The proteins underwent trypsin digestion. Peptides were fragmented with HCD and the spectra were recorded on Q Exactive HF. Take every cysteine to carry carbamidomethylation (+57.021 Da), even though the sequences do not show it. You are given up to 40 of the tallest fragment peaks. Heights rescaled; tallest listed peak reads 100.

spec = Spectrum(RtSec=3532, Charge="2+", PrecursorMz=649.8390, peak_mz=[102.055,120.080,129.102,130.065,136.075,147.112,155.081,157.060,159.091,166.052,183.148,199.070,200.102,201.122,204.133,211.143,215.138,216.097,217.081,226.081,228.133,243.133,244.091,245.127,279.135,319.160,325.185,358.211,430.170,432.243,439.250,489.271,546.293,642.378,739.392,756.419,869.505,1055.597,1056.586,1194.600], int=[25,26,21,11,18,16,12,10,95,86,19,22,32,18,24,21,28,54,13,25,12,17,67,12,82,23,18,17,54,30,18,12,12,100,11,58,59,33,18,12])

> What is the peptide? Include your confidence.
  NEWLNPLLDGK (99%)

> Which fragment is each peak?
642.38 [y6+]; 159.09 [imm(W)]; 244.09 [b2+]; 869.51 [y8+]; 756.42 [y7+]; 430.17 [b3+]; 216.10 [a2+]; 432.24 [y4+]; 102.06 [imm(E)]; 226.08 [b2-H2O+]; 204.13 [y2+]; 319.16 [y3+]; 211.14 [internal PL]; 129.10 [y1-H2O+]; 183.15 [internal PL-CO]; 325.19 [internal LNP]; 439.25 [internal PLLD]; 147.11 [y1+]; 228.13 [internal LN]; 739.39 [y7-NH3+]

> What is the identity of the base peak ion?
You are looking at y6+ at m/z 642.378, which corresponds to the last 6 residues (PLLDGK), charge 1+.

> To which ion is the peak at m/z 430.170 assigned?
Identity of m/z 430.170: b3+ - the first 3 residues (NEW), charge 1+.

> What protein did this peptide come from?
Acyl-CoA dehydrogenase family member 10-like (LOC116292790, A0A6P8HTJ2, Actinia tenebrosa), residues 748 to 758.

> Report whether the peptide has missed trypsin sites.
No site was missed.